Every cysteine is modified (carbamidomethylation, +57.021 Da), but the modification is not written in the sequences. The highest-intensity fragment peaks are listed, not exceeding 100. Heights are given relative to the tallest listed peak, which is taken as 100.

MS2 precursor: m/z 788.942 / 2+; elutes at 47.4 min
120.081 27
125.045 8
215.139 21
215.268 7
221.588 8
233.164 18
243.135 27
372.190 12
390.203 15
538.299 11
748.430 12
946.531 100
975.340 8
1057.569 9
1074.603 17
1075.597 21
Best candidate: EIFIQPTPIVTYR
Confidence: secure, 99%
Also possible: none close
Calculated monoisotopic mass: 1575.8661 Da
Share of listed intensity explained: 78%
Observed mass: 1575.869 Da
Peptide ends: one end was not made by the enzyme
Order taken from the database: E1-I2, P6-T7, P8-I9, V10-R13
Peak assignments:
* 946.531 = y_8
* 243.135 = b_2
* 120.081 = immonium F
* 215.139 = a_2
* 1074.603 = y_9
* 390.203 = b_3
* 748.430 = y_6
* 372.190 = b_3-H2O
* 538.299 = y_4
* 1057.569 = y_9-NH3

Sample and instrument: Sample from Homo sapiens. Digestion enzyme: trypsin. Note that the data were acquired on Orbitrap Exploris 480 with HCD fragmentation.